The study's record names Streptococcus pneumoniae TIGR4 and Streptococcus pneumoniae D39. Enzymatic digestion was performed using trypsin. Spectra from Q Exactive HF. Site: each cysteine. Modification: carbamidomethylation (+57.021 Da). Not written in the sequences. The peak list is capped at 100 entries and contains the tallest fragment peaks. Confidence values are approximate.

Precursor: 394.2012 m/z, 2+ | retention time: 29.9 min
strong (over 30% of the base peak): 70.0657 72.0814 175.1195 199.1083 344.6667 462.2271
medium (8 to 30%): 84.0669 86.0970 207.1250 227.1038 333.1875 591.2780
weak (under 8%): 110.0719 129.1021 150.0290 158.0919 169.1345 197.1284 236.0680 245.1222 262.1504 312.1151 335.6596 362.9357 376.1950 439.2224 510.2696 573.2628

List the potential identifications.
VPEEASR (confident, 99%)

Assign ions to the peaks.
70.0657 immonium P
72.0814 immonium V
158.0919 y1-NH3
169.1345 a2
175.1195 y1
197.1284 b2
199.1083 internal PE-CO
227.1038 internal PE
245.1222 y2-NH3
262.1504 y2
333.1875 y3
335.6596 y6-H2O 2+
344.6667 y6 2+
462.2271 y4
573.2628 y5-H2O
591.2780 y5

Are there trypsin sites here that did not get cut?
Zero.

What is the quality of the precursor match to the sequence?
Calculation gives m/z 394.2009, hence an error of +0.8 ppm.

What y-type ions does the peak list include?
y1, y2, y3, y4, y5 and y6.